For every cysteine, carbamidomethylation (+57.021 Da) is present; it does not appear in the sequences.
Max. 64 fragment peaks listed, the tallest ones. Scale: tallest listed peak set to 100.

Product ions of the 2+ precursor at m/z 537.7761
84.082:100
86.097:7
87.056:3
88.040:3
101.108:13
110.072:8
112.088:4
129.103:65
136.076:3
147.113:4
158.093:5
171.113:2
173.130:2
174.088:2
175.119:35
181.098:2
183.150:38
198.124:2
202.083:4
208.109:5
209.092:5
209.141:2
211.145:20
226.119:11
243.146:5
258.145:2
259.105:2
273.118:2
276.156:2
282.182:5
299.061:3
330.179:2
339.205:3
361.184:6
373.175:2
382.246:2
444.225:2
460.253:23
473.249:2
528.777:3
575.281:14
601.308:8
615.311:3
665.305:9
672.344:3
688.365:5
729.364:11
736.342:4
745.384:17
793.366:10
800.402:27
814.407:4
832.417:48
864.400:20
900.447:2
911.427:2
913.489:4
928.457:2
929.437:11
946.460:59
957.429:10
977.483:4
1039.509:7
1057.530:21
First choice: KNSGLDVADR, probability 90%
Modified residues: none; Molecular formula: C43H75N15O17; Theoretical neutral mass: 1073.5465 Da; Error: -8.3 ppm; Neutral mass: 1073.538 Da; Residues the ladder does not order: A8-D9
Assigned peaks: 84.082 is Imm-K-NH3; 86.097 is Imm-L/I; 87.056 is Imm-N; 88.040 is Imm-D; 101.108 is a1; 112.088 is Imm-R-NH3; 158.093 is y1-NH3; 175.119 is y1; 226.119 is b2-NH3; 243.146 is b2; 258.145 is int. SGL; 259.105 is int. NSG; 273.118 is y2-NH3; 330.179 is b3; 361.184 is y3; 373.175 is int. SGLD; 460.253 is y4; 528.777 is precursor-H2O++; 575.281 is y5; 615.311 is b6; 688.365 is y6; 745.384 is y7; 814.407 is y8-H2O; 832.417 is y8; 900.447 is b9; 928.457 is y9-H2O; 929.437 is y9-NH3; 946.460 is y9

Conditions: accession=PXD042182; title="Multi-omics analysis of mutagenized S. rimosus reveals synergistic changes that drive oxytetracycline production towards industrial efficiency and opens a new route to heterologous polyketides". This one is from Streptomyces rimosus subsp. rimosus. Recorded for this sample: material: cells. The enzyme used for digestion was trypsin. The experiment used Q Exactive HF as its mass spectrometer. Fragment peaks have been charge-reduced to 1+ wherever their charge could be determined.